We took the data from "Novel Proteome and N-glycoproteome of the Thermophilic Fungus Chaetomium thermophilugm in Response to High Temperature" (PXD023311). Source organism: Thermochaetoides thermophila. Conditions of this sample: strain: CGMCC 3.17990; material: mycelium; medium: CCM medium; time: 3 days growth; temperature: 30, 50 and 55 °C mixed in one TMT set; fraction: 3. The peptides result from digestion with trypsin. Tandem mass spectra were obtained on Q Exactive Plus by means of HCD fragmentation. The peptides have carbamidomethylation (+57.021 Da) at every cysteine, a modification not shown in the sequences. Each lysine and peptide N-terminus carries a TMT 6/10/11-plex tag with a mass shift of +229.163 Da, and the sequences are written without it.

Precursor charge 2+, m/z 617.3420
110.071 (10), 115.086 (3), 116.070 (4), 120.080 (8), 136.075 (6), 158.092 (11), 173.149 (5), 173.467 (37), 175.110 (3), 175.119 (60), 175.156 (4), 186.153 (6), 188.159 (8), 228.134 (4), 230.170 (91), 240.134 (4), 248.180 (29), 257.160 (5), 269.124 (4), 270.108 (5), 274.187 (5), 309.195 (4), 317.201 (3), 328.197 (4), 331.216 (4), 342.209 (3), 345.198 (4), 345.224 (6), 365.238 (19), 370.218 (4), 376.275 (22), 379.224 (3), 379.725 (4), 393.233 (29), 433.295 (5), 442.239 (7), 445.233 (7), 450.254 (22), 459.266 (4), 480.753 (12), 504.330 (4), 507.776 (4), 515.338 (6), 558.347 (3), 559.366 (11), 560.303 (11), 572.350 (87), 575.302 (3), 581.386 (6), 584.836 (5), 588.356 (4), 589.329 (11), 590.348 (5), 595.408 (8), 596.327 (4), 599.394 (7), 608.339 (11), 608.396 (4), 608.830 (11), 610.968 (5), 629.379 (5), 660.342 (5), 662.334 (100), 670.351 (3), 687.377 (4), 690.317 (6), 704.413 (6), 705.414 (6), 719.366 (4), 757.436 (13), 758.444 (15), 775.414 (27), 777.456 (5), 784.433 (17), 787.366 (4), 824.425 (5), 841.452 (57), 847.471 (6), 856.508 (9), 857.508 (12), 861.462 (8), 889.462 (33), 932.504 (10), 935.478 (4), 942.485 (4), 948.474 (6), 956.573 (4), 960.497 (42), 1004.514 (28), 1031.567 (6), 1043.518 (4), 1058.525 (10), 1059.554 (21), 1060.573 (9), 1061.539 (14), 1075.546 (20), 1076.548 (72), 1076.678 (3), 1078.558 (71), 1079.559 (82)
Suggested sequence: YGPDLNAVR
Estimated probability: 0.99
Mods: only the fixed ones | Chemical formula: C52[13C]4H89N14[15N]O16 | Monoisotopic mass: 1232.6716 Da | Bond coverage: 8 of 8 | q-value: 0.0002 | Protein: UAS domain-containing protein (CTHT_0011650, G0S0Y2) | Location: 321-329 | Measured neutral mass: 1232.669 Da
Ion assignments: 136.075 [Imm-Y]; 158.092 [y1-NH3]; 175.119 [y1]; 228.134 [internal LN]; 230.170 [tag ion]; 257.160 [y2-NH3]; 270.108 [internal GPD]; 274.187 [y2]; 328.197 [y3-NH3]; 345.224 [y3]; 365.238 [a1]; 393.233 [b1]; 442.239 [y4-NH3]; 450.254 [b2]; 459.266 [y4]; 572.350 [y5]; 608.339 [p-H2O 2+]; 608.830 [p-NH3 2+]; 662.334 [b4]; 670.351 [y6-NH3]; 687.377 [y6]; 775.414 [b5]; 784.433 [y7]; 824.425 [y8-NH3]; 841.452 [y8]; 861.462 [a6]; 889.462 [b6]; 932.504 [a7]; 942.485 [b7-H2O]; 960.497 [b7]